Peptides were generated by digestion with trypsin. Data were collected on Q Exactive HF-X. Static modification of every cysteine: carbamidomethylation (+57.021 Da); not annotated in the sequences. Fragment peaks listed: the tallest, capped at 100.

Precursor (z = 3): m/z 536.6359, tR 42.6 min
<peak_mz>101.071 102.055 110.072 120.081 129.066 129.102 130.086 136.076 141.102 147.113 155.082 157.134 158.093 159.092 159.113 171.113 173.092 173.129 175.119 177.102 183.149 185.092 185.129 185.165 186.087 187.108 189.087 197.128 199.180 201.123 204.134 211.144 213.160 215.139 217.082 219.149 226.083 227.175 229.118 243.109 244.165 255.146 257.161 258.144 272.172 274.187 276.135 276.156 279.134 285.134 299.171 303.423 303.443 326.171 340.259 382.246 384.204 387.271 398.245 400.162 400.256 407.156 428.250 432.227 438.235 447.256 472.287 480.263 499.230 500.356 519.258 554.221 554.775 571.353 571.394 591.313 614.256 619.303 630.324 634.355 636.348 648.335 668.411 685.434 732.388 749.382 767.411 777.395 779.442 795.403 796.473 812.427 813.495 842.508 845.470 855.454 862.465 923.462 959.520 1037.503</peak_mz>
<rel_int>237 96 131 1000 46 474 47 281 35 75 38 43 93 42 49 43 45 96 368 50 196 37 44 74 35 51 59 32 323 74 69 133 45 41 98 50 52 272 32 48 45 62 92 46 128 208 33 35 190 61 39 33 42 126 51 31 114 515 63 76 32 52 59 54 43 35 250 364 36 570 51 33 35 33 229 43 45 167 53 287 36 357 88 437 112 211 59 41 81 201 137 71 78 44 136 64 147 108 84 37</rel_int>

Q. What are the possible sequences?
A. KLGEYGFQNALIVR
Match confidence: 99%
Runners-up: nothing close

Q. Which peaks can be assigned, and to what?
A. immonium Q 101.07 | immonium E 102.06 | immonium F 120.08 | immonium Y 136.08 | b(3)-H2O²⁺ 141.10 | internal AL-CO 157.13 | y(1)-NH3 158.09 | internal LG 171.11 | y(1) 175.12 | internal AL 185.13 | internal IV-CO 185.17 | internal NA 186.09 | internal LI-CO 199.18 | internal IV 213.16 | internal LI 227.18 | internal QN 243.11 | y(2)-NH3 257.16 | y(2) 274.19 | internal FQ 276.14 | internal NAL 299.17 | y(3) 387.27 | a(4) 400.26 | internal GEYG 407.16 | b(4) 428.25 | y(4) 500.36 | b(9)²⁺ 519.26 | b(10)²⁺ 554.78 | y(5) 571.39 | b(5) 591.31 | b(6)-H2O 630.32 | b(6) 648.34 | y(6)-NH3 668.41 | y(6) 685.43 | a(7) 767.41 | b(7)-H2O 777.40 | b(7) 795.40 | y(7)-NH3 796.47 | y(7) 813.50 | b(8) 923.46 | b(9) 1037.50

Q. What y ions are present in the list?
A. y1, y2, y3, y4, y5, y6 and y7.

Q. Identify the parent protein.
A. Albumin (ALB, P02769, Bos taurus), residues 420 to 433.